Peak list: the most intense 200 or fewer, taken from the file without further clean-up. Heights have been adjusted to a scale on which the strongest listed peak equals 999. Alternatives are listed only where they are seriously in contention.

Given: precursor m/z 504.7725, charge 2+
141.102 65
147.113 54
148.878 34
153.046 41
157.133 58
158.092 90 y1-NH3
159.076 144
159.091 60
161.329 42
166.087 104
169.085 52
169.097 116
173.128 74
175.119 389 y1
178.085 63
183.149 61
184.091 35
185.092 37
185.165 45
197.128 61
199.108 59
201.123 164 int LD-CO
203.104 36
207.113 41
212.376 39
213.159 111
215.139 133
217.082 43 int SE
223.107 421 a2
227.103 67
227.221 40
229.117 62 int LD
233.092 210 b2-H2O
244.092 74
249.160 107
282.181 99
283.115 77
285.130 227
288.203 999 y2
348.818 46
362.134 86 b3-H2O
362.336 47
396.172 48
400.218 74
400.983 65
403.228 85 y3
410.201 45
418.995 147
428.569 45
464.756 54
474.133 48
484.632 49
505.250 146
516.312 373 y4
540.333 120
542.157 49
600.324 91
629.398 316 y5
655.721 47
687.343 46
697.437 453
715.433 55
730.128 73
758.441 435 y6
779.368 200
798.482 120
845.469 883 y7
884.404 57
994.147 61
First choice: YSEILDLR
Certainty: confident, 99%
Next best: none
Modifications: none | Formula: C45H73N11O15 | Calculated monoisotopic mass: 1007.5288 Da | Error: +1.7 ppm | Share of listed intensity explained: 51% | Bond coverage: 7 of 7 | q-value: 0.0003 | From protein: DNA-directed RNA polymerase I subunit RPA1 (Polr1a, O35134) | Residues: 1588-1595 | Protein's organism: Mus musculus

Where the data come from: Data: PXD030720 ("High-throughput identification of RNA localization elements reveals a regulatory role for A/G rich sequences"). Source species: Mus musculus. Sample conditions: material: RNA pull-down eluate from differentiated neuronal cell lysate; extract: desthiobiotinylated RNA affinity purification. Protein digestion was performed with trypsin. MS instrument: Q Exactive HF. These are deconvoluted peaks, so an ion of higher charge, the precursor included, can appear at its 1+ m/z.